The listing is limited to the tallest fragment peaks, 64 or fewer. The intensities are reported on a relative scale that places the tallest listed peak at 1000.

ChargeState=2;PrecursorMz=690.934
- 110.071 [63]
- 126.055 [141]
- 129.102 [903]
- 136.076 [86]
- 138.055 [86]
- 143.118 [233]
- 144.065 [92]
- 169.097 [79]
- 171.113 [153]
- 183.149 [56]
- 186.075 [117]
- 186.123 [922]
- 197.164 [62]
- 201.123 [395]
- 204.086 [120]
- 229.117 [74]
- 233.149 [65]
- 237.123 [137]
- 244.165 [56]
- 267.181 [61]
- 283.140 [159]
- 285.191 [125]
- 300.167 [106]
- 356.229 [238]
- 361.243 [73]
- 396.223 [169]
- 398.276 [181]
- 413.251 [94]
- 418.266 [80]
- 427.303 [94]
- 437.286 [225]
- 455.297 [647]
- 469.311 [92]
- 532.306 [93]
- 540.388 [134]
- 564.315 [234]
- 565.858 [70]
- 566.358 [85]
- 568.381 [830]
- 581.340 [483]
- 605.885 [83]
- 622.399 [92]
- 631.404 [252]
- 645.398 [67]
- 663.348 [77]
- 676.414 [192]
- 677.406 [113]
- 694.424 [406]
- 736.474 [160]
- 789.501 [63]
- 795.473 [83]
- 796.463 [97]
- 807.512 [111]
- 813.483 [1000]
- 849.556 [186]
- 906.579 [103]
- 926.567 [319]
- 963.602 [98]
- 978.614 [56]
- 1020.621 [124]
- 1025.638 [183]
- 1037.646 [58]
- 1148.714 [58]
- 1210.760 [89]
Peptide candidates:
1) AVGKVIPALNGKLT (firm)
Modifications: none
Chemical formula: C63H113N17O17
Calculated monoisotopic mass: 1379.8500 Da
Matched intensity: 66%
Cleavages seen: 10 of 13
Species: Diaphorina citri
Neutral mass: 1379.853 Da
Stretches of unproven order: A1-V2, G3-K4, P7-A8
Matched peaks:
a2	143.118
internal PA	169.097
b2	171.113
internal GK	186.123
y2	233.149
internal VGK	285.191
internal NGK	300.167
b4	356.229
y3	361.243
internal PALN	396.223
internal GKVI	398.276
internal LNGK	413.251
y4	418.266
a5	427.303
b5-H2O	437.286
b5	455.297
y5	532.306
a6	540.388
b12-H2O^2	565.858
b12-H2O^2 iso1	566.358
b6	568.381
internal PALNGK	581.340
y12^2	605.885
b13-H2O^2	622.399
b13^2	631.404
y6	645.398
b8	736.474
y8-H2O	795.473
y8-NH3	796.463
y8	813.483
b9	849.556
y9	926.567
b10	963.602
b11	1020.621
y10	1025.638
b12	1148.714
y12	1210.760

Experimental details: Sample species: Diaphorina citri. Peptides extracted with phenol, chloroform/methanol or TCA/acetone methods, separated by centrifugal ultrafiltration, desalted, and analysed by high-resolution LC-MS/MS on an Orbitrap Fusion Lumos. Proteolytic digestion was not part of the sample preparation. The instrument was Orbitrap Fusion Lumos.